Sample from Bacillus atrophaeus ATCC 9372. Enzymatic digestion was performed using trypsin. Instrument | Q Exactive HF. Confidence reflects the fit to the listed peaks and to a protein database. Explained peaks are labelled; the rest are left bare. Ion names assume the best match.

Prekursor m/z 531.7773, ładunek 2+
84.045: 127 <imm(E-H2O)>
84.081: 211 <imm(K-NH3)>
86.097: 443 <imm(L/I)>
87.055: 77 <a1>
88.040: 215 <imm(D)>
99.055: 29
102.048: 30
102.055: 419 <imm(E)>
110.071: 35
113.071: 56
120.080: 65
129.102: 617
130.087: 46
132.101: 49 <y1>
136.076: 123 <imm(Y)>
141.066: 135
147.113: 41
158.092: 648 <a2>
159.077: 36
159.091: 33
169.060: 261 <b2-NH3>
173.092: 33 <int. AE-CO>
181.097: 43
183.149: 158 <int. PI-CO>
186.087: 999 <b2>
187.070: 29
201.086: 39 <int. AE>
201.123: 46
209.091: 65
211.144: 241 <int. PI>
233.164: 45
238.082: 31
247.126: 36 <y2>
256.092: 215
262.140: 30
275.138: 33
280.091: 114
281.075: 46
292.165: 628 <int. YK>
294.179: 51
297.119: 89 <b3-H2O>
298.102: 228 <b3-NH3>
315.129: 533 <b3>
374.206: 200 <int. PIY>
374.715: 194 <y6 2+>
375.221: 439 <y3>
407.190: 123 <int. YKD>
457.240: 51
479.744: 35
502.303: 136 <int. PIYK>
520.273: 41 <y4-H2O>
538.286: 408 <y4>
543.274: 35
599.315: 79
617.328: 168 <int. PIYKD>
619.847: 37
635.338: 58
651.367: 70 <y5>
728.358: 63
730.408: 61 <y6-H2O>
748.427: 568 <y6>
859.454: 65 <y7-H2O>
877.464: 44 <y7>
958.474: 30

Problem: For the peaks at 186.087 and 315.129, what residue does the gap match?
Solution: That is a gap of 129.042, so it matches glutamate (E) (residue mass 129.043).

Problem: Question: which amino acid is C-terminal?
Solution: It is leucine or isoleucine (L/I).

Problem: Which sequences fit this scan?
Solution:
1. NAEPIYKDL, 0.99

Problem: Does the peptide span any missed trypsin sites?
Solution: 1, on the C-terminal side of K7.

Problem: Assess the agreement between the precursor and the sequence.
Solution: The calculated value is m/z 531.7769, and the resulting error is +0.7 ppm.